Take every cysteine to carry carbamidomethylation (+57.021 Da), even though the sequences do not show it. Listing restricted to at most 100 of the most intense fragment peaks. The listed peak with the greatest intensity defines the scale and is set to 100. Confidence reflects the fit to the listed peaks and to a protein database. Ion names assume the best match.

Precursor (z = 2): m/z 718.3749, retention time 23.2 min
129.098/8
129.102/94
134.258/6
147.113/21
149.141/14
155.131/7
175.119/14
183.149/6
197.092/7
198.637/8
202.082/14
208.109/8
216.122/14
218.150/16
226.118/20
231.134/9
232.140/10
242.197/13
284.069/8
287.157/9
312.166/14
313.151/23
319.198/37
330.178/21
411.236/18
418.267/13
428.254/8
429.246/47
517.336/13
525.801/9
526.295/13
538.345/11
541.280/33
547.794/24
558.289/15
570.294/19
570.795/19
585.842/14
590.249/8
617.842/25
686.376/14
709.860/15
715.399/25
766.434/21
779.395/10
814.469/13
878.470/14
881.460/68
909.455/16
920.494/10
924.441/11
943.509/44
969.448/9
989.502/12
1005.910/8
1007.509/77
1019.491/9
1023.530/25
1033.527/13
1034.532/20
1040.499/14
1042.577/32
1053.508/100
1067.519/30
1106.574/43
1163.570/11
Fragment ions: 147.113 = y1 +K; 218.150 = y2 +A; 319.198 = y3 +T; 418.267 = y4 +V; 517.336 = y5 +V; 779.395 = y7 +M[Oxidation]D; 878.470 = y8 +V; 1007.509 = y9 +E; 1106.574 = y10 +V; 617.842 = y11^2+ +K; 202.082 = b2 +SN; 330.178 = b3 +K; 429.246 = b4 +V; 558.289 = b5 +E; 129.102 = y1-18; 715.399 = y7-64; 814.469 = y8-64; 943.509 = y9-64; 989.502 = y9-18; 1042.577 = y10-64; 585.842 = y11-64^2+; 312.166 = b3-18; 313.151 = b3-17; 411.236 = b4-18; 686.376 = precursor-64^2+; 709.860 = precursor-17^2+
Interpretation: SNKVEVM[Oxidation]DVVTAK - very strong
PTMs: oxidation on M7
Chemical formula: C60H106N16O22S
Explained intensity: 51%
From protein: Hypothetical lipoprotein (Fjoh_1874, A5FIR7)
Protein positions: 108-120
Precursor neutral mass: 1434.735 Da
Specificity: one end was not made by the enzyme

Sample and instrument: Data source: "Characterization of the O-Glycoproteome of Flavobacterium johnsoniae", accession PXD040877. Biological source: Flavobacterium johnsoniae UW101. The sample: strain: UW101; extract: SDS-PAGE gel bands, trypsin digest. The digesting enzyme was trypsin. The mass spectrometer used for acquisition was Orbitrap Fusion Lumos.